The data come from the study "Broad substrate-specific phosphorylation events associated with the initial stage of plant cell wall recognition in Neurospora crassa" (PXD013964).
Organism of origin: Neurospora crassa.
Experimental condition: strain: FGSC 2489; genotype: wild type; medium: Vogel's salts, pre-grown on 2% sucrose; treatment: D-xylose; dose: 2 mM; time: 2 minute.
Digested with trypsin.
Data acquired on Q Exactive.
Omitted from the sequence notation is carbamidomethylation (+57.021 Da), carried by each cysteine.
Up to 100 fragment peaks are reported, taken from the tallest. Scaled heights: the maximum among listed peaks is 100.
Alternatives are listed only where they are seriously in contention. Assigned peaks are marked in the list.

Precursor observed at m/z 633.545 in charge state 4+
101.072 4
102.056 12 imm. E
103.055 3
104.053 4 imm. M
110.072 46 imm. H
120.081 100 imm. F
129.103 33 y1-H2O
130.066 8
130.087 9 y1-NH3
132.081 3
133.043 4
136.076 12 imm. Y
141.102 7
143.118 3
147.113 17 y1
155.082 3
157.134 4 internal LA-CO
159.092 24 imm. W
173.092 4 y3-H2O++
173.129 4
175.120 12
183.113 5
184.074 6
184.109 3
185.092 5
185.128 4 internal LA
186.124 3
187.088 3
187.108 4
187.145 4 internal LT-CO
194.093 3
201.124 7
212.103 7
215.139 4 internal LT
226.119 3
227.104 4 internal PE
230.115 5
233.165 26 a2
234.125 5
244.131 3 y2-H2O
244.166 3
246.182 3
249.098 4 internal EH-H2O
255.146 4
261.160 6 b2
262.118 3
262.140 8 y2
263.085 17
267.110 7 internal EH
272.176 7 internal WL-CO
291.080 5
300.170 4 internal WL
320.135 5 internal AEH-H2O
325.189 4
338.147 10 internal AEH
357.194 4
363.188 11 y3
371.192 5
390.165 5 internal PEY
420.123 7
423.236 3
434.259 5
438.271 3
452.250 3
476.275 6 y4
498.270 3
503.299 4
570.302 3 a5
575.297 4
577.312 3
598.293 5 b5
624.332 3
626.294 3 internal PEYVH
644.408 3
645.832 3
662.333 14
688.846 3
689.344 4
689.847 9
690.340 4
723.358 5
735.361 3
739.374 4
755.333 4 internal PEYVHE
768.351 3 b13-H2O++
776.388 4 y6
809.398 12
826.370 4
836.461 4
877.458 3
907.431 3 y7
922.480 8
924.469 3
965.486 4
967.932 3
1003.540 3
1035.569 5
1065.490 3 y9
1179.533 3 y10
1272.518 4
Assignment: FLAEHPEYVHENSAMNWLTDK (0.99)
Modified residues: none | Elemental formula: C114H163N29O35S | Calculated monoisotopic mass: 2530.1587 Da | Bonds covered: 10 of 20 | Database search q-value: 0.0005 | Observed mass: 2530.151 Da